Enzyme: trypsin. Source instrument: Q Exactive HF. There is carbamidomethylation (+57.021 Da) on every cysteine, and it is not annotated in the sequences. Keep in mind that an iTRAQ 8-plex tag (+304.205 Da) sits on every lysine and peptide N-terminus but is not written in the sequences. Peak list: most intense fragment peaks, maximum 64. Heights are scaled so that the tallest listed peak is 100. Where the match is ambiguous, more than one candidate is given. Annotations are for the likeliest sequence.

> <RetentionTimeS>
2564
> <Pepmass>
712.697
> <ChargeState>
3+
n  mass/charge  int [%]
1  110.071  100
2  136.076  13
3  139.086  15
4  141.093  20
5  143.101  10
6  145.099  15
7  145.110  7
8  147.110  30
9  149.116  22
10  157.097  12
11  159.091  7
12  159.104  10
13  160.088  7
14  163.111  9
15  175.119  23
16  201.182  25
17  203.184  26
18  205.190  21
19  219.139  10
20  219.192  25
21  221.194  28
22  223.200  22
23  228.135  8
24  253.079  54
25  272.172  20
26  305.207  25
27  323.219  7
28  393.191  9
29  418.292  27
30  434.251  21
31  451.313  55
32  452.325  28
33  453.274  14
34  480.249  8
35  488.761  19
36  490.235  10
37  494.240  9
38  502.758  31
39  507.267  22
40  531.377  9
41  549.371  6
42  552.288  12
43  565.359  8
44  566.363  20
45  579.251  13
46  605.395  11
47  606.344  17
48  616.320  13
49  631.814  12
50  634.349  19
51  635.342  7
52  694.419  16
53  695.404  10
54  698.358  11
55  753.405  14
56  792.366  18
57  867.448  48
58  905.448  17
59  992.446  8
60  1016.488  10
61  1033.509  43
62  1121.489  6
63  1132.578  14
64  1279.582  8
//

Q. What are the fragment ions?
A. {"y1": 175.119, "y3": 393.191, "y5": 579.251, "y7": 792.366, "y8": 905.448, "y9": 1033.509, "y10": 1132.578, "b2": 507.267, "b3": 606.344, "b4": 753.405, "b5": 867.448, "b6 2+": 502.758, "b7 2+": 552.288, "b8 2+": 616.320, "y9-NH3": 1016.488, "b6-NH3 2+": 494.240, "imm(H)": 110.071}

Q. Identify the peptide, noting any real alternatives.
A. SDVFNHVQINVGEMSR (prob. 0.99)

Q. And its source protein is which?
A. Dual oxidase 2 (C7M84_007989, A0A423TAV6), residues 358 to 373.